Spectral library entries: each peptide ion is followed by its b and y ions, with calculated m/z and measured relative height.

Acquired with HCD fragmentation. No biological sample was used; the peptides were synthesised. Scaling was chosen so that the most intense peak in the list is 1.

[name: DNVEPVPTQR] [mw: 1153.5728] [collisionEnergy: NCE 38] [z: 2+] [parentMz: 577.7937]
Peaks
175.1190:0.08 = y1
230.0771:0.99 = b2
300.6768:0.01 = y5^2
303.1775:0.02 = y2
329.1456:0.16 = b3
349.2032:0.01 = y6^2
404.2252:0.02 = y3
458.1881:0.01 = b4
501.2780:0.38 = y4
555.2409:0.01 = b5
600.3464:0.04 = y5
697.3992:1.00 = y6
826.4418:0.16 = y7
925.5101:0.04 = y8

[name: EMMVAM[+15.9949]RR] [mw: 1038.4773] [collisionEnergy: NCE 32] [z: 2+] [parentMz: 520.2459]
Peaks
175.1190:1.00 = y1
261.0904:0.96 = b2
331.2201:0.11 = y2
390.2044:0.20 = y6^2
392.1308:0.31 = b3
455.7246:0.57 = y7^2
491.1992:0.09 = b4
549.2926:0.16 = y4
648.3610:0.10 = y5
865.3729:0.09 = b7

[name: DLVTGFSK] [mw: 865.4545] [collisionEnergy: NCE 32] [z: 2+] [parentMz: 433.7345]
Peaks
147.1128:0.17 = y1
229.1183:0.77 = b2
234.1448:0.61 = y2
270.1448:0.01 = y5^2
328.1867:0.03 = b3
381.2133:0.23 = y3
438.2347:0.43 = y4
539.2824:1.00 = y5
638.3508:0.84 = y6
751.4349:0.02 = y7

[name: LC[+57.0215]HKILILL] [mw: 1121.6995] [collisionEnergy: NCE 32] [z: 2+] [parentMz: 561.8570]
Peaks
132.1019:0.24 = y1
245.1860:0.66 = y2
274.1220:0.18 = b2
326.6836:0.04 = b5^2
383.2256:0.44 = b6^2
411.1809:0.15 = b3
439.7677:0.91 = b7^2
496.3097:0.25 = b8^2
505.3150:0.09 = y8^2
539.2759:0.17 = b4
652.3599:0.42 = b5
712.5331:0.05 = y6
765.4440:0.96 = b6
849.5920:0.17 = y7
878.5281:1.00 = b7
991.6121:0.10 = b8

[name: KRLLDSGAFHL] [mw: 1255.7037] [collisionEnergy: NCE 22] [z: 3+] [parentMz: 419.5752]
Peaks
132.1019:0.27 = y1
244.1368:0.05 = y4^2
256.1894:0.12 = b4^2
269.1608:0.32 = y2
272.6476:0.05 = y5^2
285.2033:0.04 = b2
313.7029:0.97 = b5^2
316.1635:0.28 = y6^2
357.2189:0.20 = b6^2
373.6770:0.04 = y7^2
385.7296:0.07 = b7^2
416.2292:0.34 = y3
421.2481:0.23 = b8^2
486.7611:0.05 = y9^2
487.2664:0.36 = y4
494.7823:0.60 = b9^2
511.3715:0.11 = b4
544.2878:0.76 = y5
563.3118:0.74 = b10^2
564.8116:0.16 = y10^2
626.3984:0.24 = b5
631.3198:1.00 = y6
746.3468:0.31 = y7
841.4890:0.07 = b8
988.5574:0.07 = b9

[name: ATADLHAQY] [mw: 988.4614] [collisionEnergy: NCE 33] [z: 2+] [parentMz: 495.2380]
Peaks
173.0921:1.00 = b2
182.0812:0.43 = y1
244.1292:0.01 = b3
305.1532:0.01 = b6^2
310.1397:0.08 = y2
359.1561:0.05 = b4
381.1768:0.06 = y3
459.7194:0.02 = y8^2
472.2402:0.02 = b5
518.2358:0.49 = y4
609.2991:0.27 = b6
631.3198:0.45 = y5
680.3362:0.11 = b7
746.3468:0.45 = y6
808.3948:0.09 = b8
817.3839:0.88 = y7
918.4316:0.15 = y8

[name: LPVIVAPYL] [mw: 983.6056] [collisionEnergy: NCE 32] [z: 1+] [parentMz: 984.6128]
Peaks
211.1441:0.20 = b2
295.1652:0.10 = y2
310.2125:1.00 = b3
392.2180:0.36 = y3
423.2966:0.51 = b4
463.2551:0.17 = y4
522.3650:0.38 = b5
562.3235:0.01 = y5
593.4021:0.28 = b6
690.4549:0.02 = b7
853.5182:0.01 = b8

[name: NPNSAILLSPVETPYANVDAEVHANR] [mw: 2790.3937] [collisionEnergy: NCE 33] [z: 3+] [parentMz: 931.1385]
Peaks
175.1190:0.36 = y1
212.1030:0.33 = b2
360.1990:0.17 = y3
456.2201:0.12 = y8^2
484.2150:0.28 = b5
497.2579:0.40 = y4
596.3263:0.20 = y5
597.2991:0.40 = b6
598.2944:0.13 = y11^2
710.3832:0.26 = b7
728.3524:0.41 = y13^2
796.4060:0.60 = y7
823.4672:0.13 = b8
910.4993:0.15 = b9
911.4330:0.61 = y8
941.4581:0.30 = y17^2
1010.5014:0.29 = y9
1124.5443:0.49 = y10
1195.5814:0.29 = y11
1358.6448:0.15 = y12
1455.6975:1.00 = y13
1556.7452:0.19 = y14

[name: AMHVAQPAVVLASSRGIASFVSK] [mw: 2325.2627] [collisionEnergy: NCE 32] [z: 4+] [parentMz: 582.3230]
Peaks
147.1128:0.20 = y1
234.1448:0.28 = y2
319.6576:0.13 = b6^2
333.2133:0.07 = y3
340.1438:0.12 = b3
368.1840:0.45 = b7^2
403.7025:0.35 = b8^2
439.2122:0.13 = b4
441.5858:0.03 = y13^3
453.2367:0.19 = b9^2
480.2816:0.04 = y4
502.7709:0.05 = b10^2
510.2493:0.14 = b5
526.2984:0.06 = y10^2
563.6470:0.07 = b17^3
563.6613:0.07 = y17^3
567.3137:0.08 = y5
569.8144:0.21 = y11^2
605.3329:0.87 = y12^2
606.3475:0.18 = y18^3
638.3079:0.83 = b6
661.8750:1.00 = y13^2
711.4092:0.93 = y14^2
735.3607:0.03 = b7
760.9434:0.79 = y15^2
796.4620:0.20 = y16^2
806.3978:0.34 = b8
808.4564:0.09 = y8
844.9883:0.09 = y17^2
905.4662:0.22 = b9
1004.5346:0.08 = b10
1138.6215:0.04 = y11
1188.6558:0.10 = b12

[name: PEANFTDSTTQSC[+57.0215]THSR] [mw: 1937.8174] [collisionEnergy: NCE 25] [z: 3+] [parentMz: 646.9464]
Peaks
175.1190:0.11 = y1
227.1026:0.56 = b2
262.1510:0.16 = y2
298.1397:0.21 = b3
412.1827:0.10 = b4
438.1931:0.08 = y7^2
488.7169:0.15 = y8^2
500.2576:0.13 = y4
559.2511:0.15 = b5
582.7567:0.09 = y10^2
640.2702:0.18 = y11^2
660.2882:0.25 = y5
660.2988:0.25 = b6
690.7941:0.41 = y12^2
747.3203:0.65 = y6
764.3282:0.32 = y13^2
775.3257:0.18 = b7
821.3497:0.28 = y14^2
856.8683:1.00 = y15^2
875.3788:0.23 = y7
921.3896:0.42 = y16^2
976.4265:0.21 = y8

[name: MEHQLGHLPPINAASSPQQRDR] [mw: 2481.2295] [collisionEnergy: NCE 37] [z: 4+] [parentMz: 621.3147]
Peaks
175.1190:0.39 = y1
398.1493:0.09 = b3
400.2121:0.08 = y6^2
417.1898:0.26 = b7^2
480.5832:0.10 = y13^3
487.2441:0.10 = y8^2
512.9341:0.67 = y14^3
522.7627:0.08 = y9^2
526.2078:0.14 = b4
558.2812:0.22 = y10^2
615.3027:0.62 = y11^2
639.2919:0.13 = b5
671.8447:0.25 = y12^2
696.3134:0.18 = b6
720.3711:1.00 = y13^2
768.8975:0.91 = y14^2
833.3723:0.28 = b7
922.4797:0.06 = y17^2
946.4564:0.10 = b8

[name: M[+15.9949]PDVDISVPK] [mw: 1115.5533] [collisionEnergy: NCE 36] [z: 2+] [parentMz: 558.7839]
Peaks
147.1128:0.14 = y1
244.1656:1.00 = y2
245.0954:0.06 = b2
343.2340:0.04 = y3
360.1224:0.04 = b3
430.2660:0.06 = y4
459.1908:0.06 = b4
485.2662:0.07 = y9^2
543.3501:0.06 = y5
574.2177:0.07 = b5
658.3770:0.07 = y6
687.3018:0.03 = b6
757.4454:0.05 = y7
774.3339:0.02 = b7
872.4724:0.07 = y8
969.5251:0.05 = y9

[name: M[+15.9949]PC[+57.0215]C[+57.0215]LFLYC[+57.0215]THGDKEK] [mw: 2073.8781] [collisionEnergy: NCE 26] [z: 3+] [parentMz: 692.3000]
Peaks
147.1128:0.22 = y1
245.0954:0.12 = b2
404.2504:0.10 = y3
405.1261:0.07 = b3
487.7216:0.10 = y8^2
569.2533:0.29 = y9^2
576.2988:0.11 = y5
625.7953:0.64 = y10^2
699.3295:1.00 = y11^2
713.3577:0.23 = y6
750.3005:0.08 = b11^2
755.8716:0.23 = y12^2
814.4053:0.08 = y7
825.3092:0.08 = b6
835.8869:0.62 = y13^2
915.9022:0.54 = y14^2
938.3932:0.12 = b7
964.4286:0.41 = y15^2
974.4360:0.27 = y8
1137.4994:0.11 = y9